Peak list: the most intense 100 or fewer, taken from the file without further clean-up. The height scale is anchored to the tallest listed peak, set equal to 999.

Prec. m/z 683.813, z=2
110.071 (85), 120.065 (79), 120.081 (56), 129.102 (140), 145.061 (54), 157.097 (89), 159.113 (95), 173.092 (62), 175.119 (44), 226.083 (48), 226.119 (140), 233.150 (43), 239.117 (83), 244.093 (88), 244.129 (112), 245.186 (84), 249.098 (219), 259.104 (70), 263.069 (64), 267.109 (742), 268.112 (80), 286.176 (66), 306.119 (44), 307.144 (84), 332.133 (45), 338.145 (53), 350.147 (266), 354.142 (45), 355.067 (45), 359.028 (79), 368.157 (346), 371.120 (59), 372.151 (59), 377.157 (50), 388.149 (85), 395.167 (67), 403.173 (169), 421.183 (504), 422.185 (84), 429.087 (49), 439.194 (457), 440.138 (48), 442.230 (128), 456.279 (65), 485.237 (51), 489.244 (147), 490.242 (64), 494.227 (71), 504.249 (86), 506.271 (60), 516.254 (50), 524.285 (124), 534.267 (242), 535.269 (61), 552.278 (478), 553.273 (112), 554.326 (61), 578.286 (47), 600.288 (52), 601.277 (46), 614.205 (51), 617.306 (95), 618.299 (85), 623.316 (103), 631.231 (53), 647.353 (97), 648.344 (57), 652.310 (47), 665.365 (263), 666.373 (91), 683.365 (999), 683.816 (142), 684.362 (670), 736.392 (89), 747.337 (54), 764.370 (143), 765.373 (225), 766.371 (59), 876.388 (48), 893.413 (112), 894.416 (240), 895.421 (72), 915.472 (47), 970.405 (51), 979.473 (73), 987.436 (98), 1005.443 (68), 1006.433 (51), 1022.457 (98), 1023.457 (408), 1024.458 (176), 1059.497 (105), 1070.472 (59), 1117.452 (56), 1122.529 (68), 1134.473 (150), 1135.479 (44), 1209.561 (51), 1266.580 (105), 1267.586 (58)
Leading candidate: SGNENELKDM(+15.99)IT
Estimated confidence: 90%
Molecular formula: C54H91N15O24S | Explained intensity: 12% | Cleavages seen: 8 of 11 | Order not fixed by the main ion series: S1-G2, N5-E6, K8-D9
Peak labels:
* 120.065 = y1
* 145.061 = b2
* 233.150 = y2
* 259.104 = b3
* 371.120 = b4-NH3
* 388.149 = b4
* 494.227 = b9(2+)
* 614.205 = b6-NH3
* 623.316 = y5
* 631.231 = b6
* 683.816 = parent(2+)
* 736.392 = y6
* 915.472 = y8-CH4SO
* 970.405 = b9-NH3
* 979.473 = y8
* 987.436 = b9
* 1070.472 = b10-CH4SO
* 1117.452 = b10-NH3
* 1134.473 = b10
* 1135.479 = b10 M+1

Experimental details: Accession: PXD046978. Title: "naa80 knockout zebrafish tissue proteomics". The sample was sourced from Danio rerio. Recorded for this sample: material: gut; genotype: wild type. Proteins were digested with trypsin. Instrument: Orbitrap Exploris 480; fragmentation: HCD.